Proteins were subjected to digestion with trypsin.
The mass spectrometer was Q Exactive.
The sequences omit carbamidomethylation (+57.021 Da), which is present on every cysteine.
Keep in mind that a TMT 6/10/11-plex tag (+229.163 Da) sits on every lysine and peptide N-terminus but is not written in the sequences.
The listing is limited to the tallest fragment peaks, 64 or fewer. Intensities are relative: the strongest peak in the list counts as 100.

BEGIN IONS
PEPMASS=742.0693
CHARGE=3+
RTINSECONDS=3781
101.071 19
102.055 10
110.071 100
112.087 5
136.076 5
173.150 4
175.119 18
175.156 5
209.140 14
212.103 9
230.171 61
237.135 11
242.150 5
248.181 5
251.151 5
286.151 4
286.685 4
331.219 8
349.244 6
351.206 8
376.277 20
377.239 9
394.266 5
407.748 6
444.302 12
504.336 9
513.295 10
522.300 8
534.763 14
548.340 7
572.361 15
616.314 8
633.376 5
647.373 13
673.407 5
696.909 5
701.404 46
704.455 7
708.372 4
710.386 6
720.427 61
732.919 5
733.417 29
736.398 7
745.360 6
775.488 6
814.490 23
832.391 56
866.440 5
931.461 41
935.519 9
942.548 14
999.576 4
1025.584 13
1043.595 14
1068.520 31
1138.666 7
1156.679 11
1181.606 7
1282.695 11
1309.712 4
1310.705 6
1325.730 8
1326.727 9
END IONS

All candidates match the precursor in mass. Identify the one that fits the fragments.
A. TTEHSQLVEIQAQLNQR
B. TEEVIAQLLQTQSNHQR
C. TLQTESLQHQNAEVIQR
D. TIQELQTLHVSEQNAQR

Answer: D

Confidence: 0.99
Annotation: H immonium 110.071, intact tag 230.171, y7 832.391, b4 701.404, y8 931.461, y9 1068.520, b5 814.490, Q immonium 101.071, y1 175.119, b3 572.361, int. HV-CO 209.140, b7 1043.595, b6 942.548, y9^2 534.763, b7-H2O 1025.584, b9^2 647.373, b2 444.302, int. HV 237.135, b8 1156.679, E immonium 102.055, y5 616.314, b1 331.219, precursor-NH3^3 736.398, b8-H2O 1138.666, y10 1181.606, y6 745.360, a4 673.407, int. LH 251.151, R-NH3 immonium 112.087, int. IQ 242.150, b10^2 696.909, y2-NH3 286.151